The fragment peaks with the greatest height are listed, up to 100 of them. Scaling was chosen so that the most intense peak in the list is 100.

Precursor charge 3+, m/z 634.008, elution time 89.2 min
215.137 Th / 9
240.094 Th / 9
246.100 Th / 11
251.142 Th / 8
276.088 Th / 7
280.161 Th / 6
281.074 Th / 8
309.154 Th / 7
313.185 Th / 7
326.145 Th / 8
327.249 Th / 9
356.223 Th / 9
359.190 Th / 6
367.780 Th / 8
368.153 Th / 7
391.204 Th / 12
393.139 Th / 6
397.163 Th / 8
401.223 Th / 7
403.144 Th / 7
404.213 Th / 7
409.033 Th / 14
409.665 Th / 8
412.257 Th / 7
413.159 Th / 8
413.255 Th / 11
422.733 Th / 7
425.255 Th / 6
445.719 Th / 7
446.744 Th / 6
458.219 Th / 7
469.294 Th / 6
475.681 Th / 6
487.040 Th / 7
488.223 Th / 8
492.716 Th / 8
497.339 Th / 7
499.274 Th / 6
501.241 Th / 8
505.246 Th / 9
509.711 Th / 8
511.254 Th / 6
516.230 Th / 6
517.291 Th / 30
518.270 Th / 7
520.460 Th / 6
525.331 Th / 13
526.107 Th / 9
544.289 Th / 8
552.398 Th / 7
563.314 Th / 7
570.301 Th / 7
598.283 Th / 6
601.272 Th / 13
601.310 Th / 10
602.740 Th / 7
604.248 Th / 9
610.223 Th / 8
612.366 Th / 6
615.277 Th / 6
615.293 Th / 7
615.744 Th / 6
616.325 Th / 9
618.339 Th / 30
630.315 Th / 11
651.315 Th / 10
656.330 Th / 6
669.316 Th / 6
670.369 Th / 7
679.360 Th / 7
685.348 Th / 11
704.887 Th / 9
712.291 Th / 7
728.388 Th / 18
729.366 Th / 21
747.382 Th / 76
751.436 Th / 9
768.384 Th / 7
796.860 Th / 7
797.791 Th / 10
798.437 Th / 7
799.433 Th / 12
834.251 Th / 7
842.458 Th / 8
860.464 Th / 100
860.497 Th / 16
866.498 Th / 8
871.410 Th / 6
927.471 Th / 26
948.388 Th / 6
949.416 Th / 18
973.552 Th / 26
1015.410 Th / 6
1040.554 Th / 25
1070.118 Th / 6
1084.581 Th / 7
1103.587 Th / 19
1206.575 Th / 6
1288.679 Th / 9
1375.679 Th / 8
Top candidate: AQLVLSGEELLETLQEK
Estimated probability: 99%
Modified residues: none
Formula: C83H142N20O30
Explained intensity: 41%
From protein: Glutamate--cysteine ligase (GCLC, A0A3Q1MN33)
Taxon: Bos taurus
Measured neutral mass: 1899.002 Da
Order not fixed by the main ion series: A1-L3, Q15-K17
Fragment assignments: 404.213 y3+ +QEK, 517.291 y4+ +L, 618.339 y5+ +T, 747.382 y6+ +E, 860.464 y7+ +L, 973.552 y8+ +L, 616.325 y10++ +EE, 1288.679 y11+ +G, 1375.679 y12+ +S, 313.185 b3+ +AQL, 412.257 b4+ +V, 525.331 b5+ +L, 612.366 b6+ +S, 798.437 b8+ +GE, 927.471 b9+ +E, 1040.554 b10+ +L, 499.274 y4-H2O+, 601.310 y5-NH3+, 729.366 y6-H2O+, 842.458 y7-H2O+, 1084.581 y9-H2O+, 497.339 a5+, 403.144 int SGEE

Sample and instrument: The material is from Bos taurus. Proteins were digested with trypsin. Source instrument: timsTOF Pro.